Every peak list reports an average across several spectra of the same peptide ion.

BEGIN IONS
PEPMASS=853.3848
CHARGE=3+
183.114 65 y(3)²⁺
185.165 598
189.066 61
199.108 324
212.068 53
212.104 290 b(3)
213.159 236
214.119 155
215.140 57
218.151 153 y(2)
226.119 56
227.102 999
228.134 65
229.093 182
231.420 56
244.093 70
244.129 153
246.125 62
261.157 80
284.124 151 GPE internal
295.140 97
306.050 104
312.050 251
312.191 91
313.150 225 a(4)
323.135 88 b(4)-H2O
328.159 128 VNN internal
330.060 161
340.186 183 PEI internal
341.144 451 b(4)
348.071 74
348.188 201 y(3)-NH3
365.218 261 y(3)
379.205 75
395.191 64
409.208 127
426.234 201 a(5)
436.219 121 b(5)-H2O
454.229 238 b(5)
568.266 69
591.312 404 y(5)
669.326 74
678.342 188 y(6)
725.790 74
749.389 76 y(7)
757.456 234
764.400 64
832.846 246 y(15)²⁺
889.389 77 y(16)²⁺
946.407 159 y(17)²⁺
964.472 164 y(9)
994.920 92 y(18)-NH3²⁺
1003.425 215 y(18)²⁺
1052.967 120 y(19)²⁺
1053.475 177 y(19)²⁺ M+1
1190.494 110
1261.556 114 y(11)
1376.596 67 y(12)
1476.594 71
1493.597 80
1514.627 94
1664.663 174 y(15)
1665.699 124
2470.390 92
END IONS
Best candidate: GGPEIVNNLGC[Carbamidomethyl]ADC[Carbamidomethyl]HNTASPEFAK
Confidence: 99%
Also possible: nothing close
Modifications: carbamidomethylation on C11 and carbamidomethylation on C14
Elemental formula: C106H164N32O38S2
Monoisotopic mass: 2557.1326 Da
Explained intensity: 49%
Taxon: Escherichia coli
Residues the ladder does not order: G1-P3, G10-A12, C14-H15, N16-T17, P20-E21, A23-K24

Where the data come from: The biological source of the sample is Escherichia coli. Precursors were fragmented using HCD.